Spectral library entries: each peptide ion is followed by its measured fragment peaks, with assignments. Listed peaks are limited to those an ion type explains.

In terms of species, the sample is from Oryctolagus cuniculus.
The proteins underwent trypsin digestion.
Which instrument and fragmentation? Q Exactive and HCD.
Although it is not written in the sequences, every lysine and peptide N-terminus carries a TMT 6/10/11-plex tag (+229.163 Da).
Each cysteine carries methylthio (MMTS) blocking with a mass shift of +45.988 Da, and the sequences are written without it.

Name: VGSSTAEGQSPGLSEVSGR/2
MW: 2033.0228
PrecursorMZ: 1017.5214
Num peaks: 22
158.092 124 y1-NH3
175.119 347 y1
230.170 999 intact tag
232.139 131 y2
301.243 564 a1
319.173 124 y3
329.238 523 b1
386.259 184 b2
418.240 235 y4
445.296 181 a3
473.292 133 b3
560.323 217 b4
661.370 184 b5
732.405 124 b6
861.449 371 b7
901.473 306 y9
1008.504 274 precursor-H2O++
1009.008 434 precursor-NH3++
1046.523 205 b9
1133.557 302 b10
1173.581 305 y12
1705.783 362 y18
Probability: 0.99

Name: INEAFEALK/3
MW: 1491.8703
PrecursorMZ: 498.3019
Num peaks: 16
102.055 230 E immonium
120.081 999 F immonium
230.170 295 intact tag
376.275 657 y1
489.358 320 y2
560.395 352 y3
569.324 188 b3-NH3
586.350 57 b3
640.360 228 b4-NH3
657.387 92 b4
671.429 70 y4-H2O
689.437 159 y4
787.427 62 b5-NH3
905.496 71 a6
933.496 150 b6
1004.527 55 b7
Probability: 0.90

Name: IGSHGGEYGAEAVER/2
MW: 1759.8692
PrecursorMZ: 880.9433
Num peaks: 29
110.072 171 H immonium
112.087 67 R-NH3 immonium
175.119 711 y1
230.170 999 intact tag
287.135 102 y2-NH3
304.162 91 y2
315.259 288 a1
343.254 339 b1
400.275 205 b2
434.229 157 b7++
459.312 114 a3
474.267 307 y4
487.307 207 b3
515.761 153 b8++
544.272 267 b9++
579.790 228 b10++
596.372 126 a4
624.367 195 b4
644.312 190 b11++
679.828 133 b12++
839.458 83 a7
867.454 105 b7
894.432 174 y8
1080.493 84 y10
1137.517 271 y11
1274.576 129 y12
1287.611 79 b11
1361.600 75 y13
1418.627 250 y14
Probability: 0.99

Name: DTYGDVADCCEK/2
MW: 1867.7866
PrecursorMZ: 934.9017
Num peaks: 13
230.170 999 intact tag
345.197 351 b1
376.275 284 y1
418.249 134 a2
446.244 260 b2
505.318 95 y2
581.313 48 a3
609.305 136 b3
781.354 345 b5
803.308 82 y4
989.370 62 y6
1066.479 94 b8
1088.448 51 y7
Probability: 0.99